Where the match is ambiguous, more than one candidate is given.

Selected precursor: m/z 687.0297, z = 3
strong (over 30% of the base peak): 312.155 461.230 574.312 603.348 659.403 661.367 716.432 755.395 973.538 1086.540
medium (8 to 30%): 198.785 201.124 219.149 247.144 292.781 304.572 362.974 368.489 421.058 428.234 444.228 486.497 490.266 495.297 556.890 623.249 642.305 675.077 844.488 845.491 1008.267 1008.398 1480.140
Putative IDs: {"(fo)-KEENILMSIEQLLNGATK": 0.30}
Precursor neutral mass: 2058.067 Da
Fragment ions:
490.266 y5
603.348 y6
642.305 b5
716.432 y7
755.395 b6
844.488 y8
845.491 y8 M+1
973.538 y9
1086.540 b9

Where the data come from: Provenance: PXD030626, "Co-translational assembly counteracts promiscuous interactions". Origin (species): Saccharomyces cerevisiae. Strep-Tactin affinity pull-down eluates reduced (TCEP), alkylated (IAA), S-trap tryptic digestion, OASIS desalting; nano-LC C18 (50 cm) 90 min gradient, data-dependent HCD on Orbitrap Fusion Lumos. Conditions of this sample: material: affinity pull-down eluate. Cleaved with trypsin. These spectra were measured on Orbitrap Fusion Lumos. Charge deconvolution was applied to those fragments whose charge was readable.